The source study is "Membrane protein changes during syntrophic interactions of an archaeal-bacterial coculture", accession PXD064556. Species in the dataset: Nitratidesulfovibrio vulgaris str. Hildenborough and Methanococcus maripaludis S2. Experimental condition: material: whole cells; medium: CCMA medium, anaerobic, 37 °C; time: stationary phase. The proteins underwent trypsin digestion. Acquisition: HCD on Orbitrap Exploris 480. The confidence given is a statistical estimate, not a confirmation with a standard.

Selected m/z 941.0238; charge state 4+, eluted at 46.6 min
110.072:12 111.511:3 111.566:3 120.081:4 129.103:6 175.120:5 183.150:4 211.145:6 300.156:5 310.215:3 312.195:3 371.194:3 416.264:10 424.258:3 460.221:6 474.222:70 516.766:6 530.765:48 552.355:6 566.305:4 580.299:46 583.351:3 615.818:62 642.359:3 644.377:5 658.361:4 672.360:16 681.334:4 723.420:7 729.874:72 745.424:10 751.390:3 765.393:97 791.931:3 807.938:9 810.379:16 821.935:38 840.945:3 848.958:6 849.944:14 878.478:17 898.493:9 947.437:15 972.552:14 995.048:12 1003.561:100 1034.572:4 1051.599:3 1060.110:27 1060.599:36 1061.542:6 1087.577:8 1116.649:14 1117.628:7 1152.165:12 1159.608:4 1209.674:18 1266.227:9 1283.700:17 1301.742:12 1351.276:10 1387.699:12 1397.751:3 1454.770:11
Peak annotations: {"175.120": "y(1) +R", "416.264": "y(3) +QL", "644.377": "y(5) +ID", "745.424": "y(6) +T", "972.552": "y(8) +NL", "1087.577": "y(9) +D", "1283.700": "y(11) +PV", "642.359": "y(11)^2", "1397.751": "y(12) +N", "1454.770": "y(13) +G", "791.931": "y(14)^2 +K", "848.958": "y(15)^2 +N", "566.305": "y(15)^3", "898.493": "y(16)^2 +V", "1003.561": "y(18)^2 +PI", "1060.110": "y(19)^2 +L", "1116.649": "y(20)^2 +I", "1152.165": "y(21)^2 +A", "1209.674": "y(22)^2 +D", "1266.227": "y(23)^2 +L", "1301.742": "y(24)^2 +A", "1351.276": "y(25)^2 +V", "1060.599": "y(29)^3", "681.334": "b(7)", "810.379": "b(8) +E", "947.437": "b(9) +H", "474.222": "b(9)^2", "530.765": "b(10)^2 +I", "580.299": "b(11)^2 +V", "615.818": "b(12)^2 +A", "672.360": "b(13)^2 +L", "729.874": "b(14)^2 +D", "765.393": "b(15)^2 +A", "821.935": "b(16)^2 +I", "878.478": "b(17)^2 +L", "995.048": "y(18)-NH3^2", "1051.599": "y(19)-NH3^2", "183.150": "internal LP-CO", "211.145": "internal LP", "300.156": "internal EAV", "310.215": "internal PIV", "371.194": "internal ALDA", "424.258": "internal PIVN", "552.355": "internal PIVNK", "110.072": "imm(H)"}
Peptide candidates:
#1 AN(-nh3)GREAVEHIVALDAILPIVNKGNPVDNLTIDQLR (likely, 65%)
Measured neutral mass: 3760.066 Da